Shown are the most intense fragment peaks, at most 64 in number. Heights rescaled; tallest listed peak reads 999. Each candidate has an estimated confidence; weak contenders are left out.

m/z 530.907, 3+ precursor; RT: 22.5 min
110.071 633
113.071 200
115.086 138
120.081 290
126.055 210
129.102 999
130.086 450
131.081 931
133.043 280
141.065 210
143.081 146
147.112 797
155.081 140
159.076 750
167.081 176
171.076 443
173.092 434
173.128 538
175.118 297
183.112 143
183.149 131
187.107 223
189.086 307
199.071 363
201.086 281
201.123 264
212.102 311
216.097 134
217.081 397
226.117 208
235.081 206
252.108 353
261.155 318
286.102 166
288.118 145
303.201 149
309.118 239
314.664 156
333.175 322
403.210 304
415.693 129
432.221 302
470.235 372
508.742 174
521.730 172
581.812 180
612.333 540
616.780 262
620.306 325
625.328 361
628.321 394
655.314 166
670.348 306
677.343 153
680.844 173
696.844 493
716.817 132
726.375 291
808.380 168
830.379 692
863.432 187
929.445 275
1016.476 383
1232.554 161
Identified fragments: y1 = 147.112, y3 = 333.175, y4 = 470.235, y6 = 670.348, y7 = 830.379, y7++ = 415.693, y8 = 929.445, y9 = 1016.476, y9++ = 508.742, y11 = 1232.554, y11++ = 616.780, y13++ = 716.817, b2 = 159.076, y1-H2O = 129.102, y1-NH3 = 130.086, b2-H2O = 141.065, b3-H2O = 212.102, a2 = 131.081, int(SAE) = 288.118, immonium H = 110.071, immonium C(cam) = 133.043
Putative peptide: ASAESESVC(+57.02)SLHGEK [99%]
Mods: carbamidomethylation on C9; Molecular formula: C63H103N19O27S; Monoisotopic mass: 1589.6992 Da; Matched intensity: 44%; Bonds covered: 9 of 14; Protein match: Tripartite motif containing 35-13 (A0A671XYQ1); Organism: Sparus aurata; Residues whose order the peaks leave open: A1-S2, A3-E4, S5-E6, S10-L11, G13-E14

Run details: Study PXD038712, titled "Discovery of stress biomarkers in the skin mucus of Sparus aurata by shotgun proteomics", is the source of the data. Biological source: Sparus aurata. Recorded for this sample: material: skin mucus; treatment: hypoxia. The proteins were cleaved with trypsin. The data come from Q Exactive.